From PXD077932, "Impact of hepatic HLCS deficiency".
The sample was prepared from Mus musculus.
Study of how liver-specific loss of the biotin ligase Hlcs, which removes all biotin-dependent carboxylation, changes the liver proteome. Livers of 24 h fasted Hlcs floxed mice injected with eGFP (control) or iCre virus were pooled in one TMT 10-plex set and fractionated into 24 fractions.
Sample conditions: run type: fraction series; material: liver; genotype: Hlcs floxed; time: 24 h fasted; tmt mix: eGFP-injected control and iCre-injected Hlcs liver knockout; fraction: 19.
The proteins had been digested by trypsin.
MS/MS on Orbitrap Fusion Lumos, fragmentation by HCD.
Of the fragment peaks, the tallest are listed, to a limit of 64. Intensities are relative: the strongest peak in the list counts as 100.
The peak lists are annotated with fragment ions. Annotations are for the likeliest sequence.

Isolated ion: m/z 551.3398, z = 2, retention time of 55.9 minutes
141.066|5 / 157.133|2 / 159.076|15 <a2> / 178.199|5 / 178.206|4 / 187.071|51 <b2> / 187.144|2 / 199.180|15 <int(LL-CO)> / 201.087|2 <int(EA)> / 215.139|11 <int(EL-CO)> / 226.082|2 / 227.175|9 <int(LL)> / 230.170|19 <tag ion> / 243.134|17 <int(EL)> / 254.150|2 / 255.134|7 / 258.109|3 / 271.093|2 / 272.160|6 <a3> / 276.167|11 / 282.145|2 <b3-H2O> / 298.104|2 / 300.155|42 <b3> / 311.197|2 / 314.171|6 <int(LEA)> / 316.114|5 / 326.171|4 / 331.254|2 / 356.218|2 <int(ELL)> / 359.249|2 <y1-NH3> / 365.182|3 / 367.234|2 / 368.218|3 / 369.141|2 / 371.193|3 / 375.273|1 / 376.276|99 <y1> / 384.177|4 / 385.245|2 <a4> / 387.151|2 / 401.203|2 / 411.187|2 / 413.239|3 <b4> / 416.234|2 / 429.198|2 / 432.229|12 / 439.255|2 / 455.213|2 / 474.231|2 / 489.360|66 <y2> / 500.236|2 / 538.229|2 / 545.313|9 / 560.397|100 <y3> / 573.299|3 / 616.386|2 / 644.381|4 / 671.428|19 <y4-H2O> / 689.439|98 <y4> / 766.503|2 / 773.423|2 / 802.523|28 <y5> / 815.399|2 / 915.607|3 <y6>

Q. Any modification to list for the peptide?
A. Yes, the peptide carries a TMT 6/10/11-plex tag on K8.

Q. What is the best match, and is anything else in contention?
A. GELLEAIK[TMT6plex] - 99%